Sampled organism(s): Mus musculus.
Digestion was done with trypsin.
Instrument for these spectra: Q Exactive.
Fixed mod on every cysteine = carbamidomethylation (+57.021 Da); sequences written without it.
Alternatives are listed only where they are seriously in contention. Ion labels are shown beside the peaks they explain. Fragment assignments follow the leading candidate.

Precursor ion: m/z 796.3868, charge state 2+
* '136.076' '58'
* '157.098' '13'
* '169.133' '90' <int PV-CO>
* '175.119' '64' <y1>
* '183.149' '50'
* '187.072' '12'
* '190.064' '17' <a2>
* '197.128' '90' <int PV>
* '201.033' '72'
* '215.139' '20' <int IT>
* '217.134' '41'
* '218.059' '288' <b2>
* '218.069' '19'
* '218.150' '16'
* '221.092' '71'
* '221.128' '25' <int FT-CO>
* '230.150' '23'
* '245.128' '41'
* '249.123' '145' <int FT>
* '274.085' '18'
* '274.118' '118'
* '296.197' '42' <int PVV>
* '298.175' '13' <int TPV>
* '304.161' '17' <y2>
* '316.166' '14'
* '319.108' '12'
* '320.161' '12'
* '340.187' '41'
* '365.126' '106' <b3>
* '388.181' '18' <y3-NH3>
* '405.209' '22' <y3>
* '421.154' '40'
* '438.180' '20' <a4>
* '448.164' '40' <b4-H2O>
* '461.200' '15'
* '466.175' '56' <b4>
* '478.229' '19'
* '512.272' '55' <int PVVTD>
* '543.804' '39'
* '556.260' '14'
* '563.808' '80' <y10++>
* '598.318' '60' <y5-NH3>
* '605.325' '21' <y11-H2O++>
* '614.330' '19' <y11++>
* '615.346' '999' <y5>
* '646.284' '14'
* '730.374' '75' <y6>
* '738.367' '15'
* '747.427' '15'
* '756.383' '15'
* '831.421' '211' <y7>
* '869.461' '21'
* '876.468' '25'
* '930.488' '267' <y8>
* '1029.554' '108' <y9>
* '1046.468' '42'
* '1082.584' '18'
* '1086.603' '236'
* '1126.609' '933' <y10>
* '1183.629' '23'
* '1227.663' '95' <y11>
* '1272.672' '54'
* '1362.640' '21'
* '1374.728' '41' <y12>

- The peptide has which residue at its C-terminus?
  Arginine, i.e. R.

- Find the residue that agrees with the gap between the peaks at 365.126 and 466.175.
  The distance between the peaks is 101.049, which fits the residue mass of threonine (T), 101.048.

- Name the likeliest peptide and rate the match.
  {"GCFTPVVTDPITER": 0.90}

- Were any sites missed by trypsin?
  No missed sites.

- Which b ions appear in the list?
  b2, b3 and b4.